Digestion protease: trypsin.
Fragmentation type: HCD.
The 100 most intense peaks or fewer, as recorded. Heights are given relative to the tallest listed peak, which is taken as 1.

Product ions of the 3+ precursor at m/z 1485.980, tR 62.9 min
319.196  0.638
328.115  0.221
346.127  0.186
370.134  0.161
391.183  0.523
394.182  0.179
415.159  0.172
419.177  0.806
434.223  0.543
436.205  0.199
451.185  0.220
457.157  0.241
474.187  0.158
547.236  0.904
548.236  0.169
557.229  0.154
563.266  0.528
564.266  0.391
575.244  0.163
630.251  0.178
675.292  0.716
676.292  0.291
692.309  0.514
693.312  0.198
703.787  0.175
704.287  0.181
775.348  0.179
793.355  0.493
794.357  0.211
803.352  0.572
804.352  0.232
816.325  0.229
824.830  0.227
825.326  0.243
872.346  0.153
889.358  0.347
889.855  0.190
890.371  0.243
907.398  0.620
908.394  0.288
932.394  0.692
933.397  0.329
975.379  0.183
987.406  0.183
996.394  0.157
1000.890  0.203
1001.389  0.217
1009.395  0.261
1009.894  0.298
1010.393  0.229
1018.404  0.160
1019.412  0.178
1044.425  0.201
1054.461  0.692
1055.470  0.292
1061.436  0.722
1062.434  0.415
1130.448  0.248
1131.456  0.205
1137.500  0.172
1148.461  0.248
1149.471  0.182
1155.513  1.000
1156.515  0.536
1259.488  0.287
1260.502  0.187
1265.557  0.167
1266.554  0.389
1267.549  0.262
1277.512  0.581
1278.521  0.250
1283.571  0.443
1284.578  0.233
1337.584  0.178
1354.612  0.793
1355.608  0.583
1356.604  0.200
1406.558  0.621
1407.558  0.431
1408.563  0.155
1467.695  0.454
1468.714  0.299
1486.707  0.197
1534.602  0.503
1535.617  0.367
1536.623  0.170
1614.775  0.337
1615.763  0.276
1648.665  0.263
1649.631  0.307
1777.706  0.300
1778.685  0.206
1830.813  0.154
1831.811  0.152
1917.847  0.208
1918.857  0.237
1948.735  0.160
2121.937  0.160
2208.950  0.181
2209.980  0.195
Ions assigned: 319.20 = y3 | 391.18 = a4 | 394.18 = int HQQ | 415.16 = int NEGN | 419.18 = b4 | 434.22 = y4 | 547.24 = b5 | 548.24 = b5 iso1 | 563.27 = y5 | 564.27 = y5 iso1 | 630.25 = b11-H2O²⁺ | 675.29 = b6 | 676.29 = b6 iso1 | 692.31 = y6 | 693.31 = y6 iso1 | 703.79 = b12²⁺ | 704.29 = b12²⁺ iso1 | 775.35 = y7-H2O | 793.36 = y7 | 794.36 = y7 iso1 | 803.35 = b7 | 804.35 = b7 iso1 | 816.33 = b14-NH3²⁺ | 824.83 = b14²⁺ | 825.33 = b14²⁺ iso1 | 889.36 = b15²⁺ | 889.86 = b15²⁺ iso1 | 907.40 = y8 | 908.39 = y8 iso1 | 932.39 = b8 | 933.40 = b8 iso1 | 1009.40 = b18-H2O²⁺ | 1009.89 = b18-H2O²⁺ iso1 | 1010.39 = b18-H2O²⁺ iso2 | 1018.40 = b18²⁺ | 1044.43 = b9-NH3 | 1054.46 = y9 | 1055.47 = y9 iso1 | 1061.44 = b9 | 1062.43 = b9 iso1 | 1130.45 = b10-H2O | 1131.46 = b10-H2O iso1 | 1137.50 = y10-H2O | 1148.46 = b10 | 1149.47 = b10 iso1 | 1155.51 = y10 | 1156.52 = y10 iso1 | 1259.49 = b11-H2O | 1260.50 = b11-H2O iso1 | 1265.56 = y11-H2O | 1266.55 = y11-NH3 | 1267.55 = y11-NH3 iso1 | 1277.51 = b11 | 1278.52 = b11 iso1 | 1283.57 = y11 | 1284.58 = y11 iso1 | 1337.58 = y12-NH3 | 1354.61 = y12 | 1355.61 = y12 iso1 | 1356.60 = y12 iso2 | 1406.56 = b12 | 1407.56 = b12 iso1 | 1408.56 = b12 iso2 | 1467.70 = y13 | 1534.60 = b13 | 1535.62 = b13 iso1 | 1536.62 = b13 iso2 | 1614.78 = y14 | 1648.67 = b14 | 1777.71 = b15 | 1830.81 = y16 | 1831.81 = y16 iso1 | 1917.85 = y17 | 1918.86 = y17 iso1 | 1948.74 = b17 | 2121.94 = y19
Interpretation: SGHHQQQEESEEQNEGNSVLSGFSSEFLAQTFNTEEDTAK
Reliability: almost certain
Modified residues: none; Elemental formula: C185H275N53O76; Calculated mass: 4454.9283 Da; Bond coverage: 29 of 39; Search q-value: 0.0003; Measured neutral mass: 4454.918 Da; Order not fixed by the main ion series: S1-H4, G16-N17, V19-S21, G22-F23, S25-E26, T38-K40